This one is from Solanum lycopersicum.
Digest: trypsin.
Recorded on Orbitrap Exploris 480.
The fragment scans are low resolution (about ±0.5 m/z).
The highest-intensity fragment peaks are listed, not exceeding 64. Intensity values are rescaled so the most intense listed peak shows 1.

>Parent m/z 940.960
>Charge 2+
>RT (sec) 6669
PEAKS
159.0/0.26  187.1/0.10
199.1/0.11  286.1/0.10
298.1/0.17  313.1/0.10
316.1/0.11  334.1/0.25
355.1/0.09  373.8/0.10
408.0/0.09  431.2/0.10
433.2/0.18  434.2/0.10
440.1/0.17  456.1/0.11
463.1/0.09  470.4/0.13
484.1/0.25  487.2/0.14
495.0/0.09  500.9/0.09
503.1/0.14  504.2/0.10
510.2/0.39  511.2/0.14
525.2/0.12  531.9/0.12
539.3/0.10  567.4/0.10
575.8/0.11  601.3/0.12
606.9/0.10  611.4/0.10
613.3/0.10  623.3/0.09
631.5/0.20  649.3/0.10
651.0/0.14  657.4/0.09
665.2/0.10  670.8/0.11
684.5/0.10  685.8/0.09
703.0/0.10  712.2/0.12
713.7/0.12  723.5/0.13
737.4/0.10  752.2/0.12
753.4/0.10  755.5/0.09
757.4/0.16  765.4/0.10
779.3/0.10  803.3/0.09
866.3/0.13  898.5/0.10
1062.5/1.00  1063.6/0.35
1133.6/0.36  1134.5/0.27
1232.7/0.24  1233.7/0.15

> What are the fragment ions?
- 159.0: imm. W
- 199.1: b(2)-H2O
- 298.1: b(3)-H2O
- 316.1: b(3)
- 484.1: b(4)-H2O
- 510.2: y(4)
- 511.2: y(4) isotope
- 531.9: y(9)++
- 567.4: y(10)++
- 623.3: y(5)
- 649.3: b(5)
- 752.2: y(6)
- 866.3: y(7)
- 1062.5: y(9)
- 1063.6: y(9) isotope
- 1133.6: y(10)
- 1134.5: y(10) isotope
- 1232.7: y(11)
- 1233.7: y(11) isotope

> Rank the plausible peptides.
ESVWM(ox)VAPVNEISFEK
ID confidence: 99%

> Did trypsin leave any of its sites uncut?
No site was missed.

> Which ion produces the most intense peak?
The peak at m/z 1062.5 comes from y(9), that is, the last 9 residues (PVNEISFEK), charge 1+.